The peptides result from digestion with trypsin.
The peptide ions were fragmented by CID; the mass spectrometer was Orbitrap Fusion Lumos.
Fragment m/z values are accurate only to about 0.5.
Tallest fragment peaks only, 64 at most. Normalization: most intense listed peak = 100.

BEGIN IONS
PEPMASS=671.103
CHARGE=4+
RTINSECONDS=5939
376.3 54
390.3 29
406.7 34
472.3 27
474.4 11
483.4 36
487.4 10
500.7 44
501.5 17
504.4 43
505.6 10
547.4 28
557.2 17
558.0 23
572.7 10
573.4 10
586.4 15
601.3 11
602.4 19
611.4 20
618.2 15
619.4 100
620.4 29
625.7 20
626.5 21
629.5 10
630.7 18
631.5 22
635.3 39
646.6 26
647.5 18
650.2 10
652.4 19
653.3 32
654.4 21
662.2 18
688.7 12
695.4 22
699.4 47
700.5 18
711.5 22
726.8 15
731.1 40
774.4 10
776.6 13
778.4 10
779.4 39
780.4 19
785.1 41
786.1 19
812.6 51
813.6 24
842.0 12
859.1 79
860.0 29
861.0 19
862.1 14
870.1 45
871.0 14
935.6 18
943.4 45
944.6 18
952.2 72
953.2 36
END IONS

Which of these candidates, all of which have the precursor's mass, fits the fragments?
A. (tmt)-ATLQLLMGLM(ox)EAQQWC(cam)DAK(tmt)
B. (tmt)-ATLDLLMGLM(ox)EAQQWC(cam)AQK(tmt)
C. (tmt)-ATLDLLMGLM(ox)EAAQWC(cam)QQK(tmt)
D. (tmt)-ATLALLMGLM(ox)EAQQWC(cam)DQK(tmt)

Which one? D, (tmt)-ATLALLMGLM(ox)EAQQWC(cam)DQK(tmt).

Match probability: 98%
Fragment annotation: y(1) (376.3), y(5)(2+) (483.4), a(3) (487.4), y(2) (504.4), y(6)(2+) (547.4), b(4) (586.4), y(3)-H2O (601.3), y(3)-NH3 (602.4), y(7)(2+) (611.4), y(3) (619.4), y(3) iso1 (620.4), b(11)(2+) (695.4), b(5) (699.4), b(5) iso1 (700.5), y(9)(2+) (711.5), b(12)(2+) (731.1), y(4) (779.4), y(4) iso1 (780.4), y(10)(2+) (785.1), b(6) (812.6), b(6) iso1 (813.6), b(14)(2+) (859.1), y(12)(2+) (870.1), y(13)(2+) (935.6), b(15)(2+) (952.2)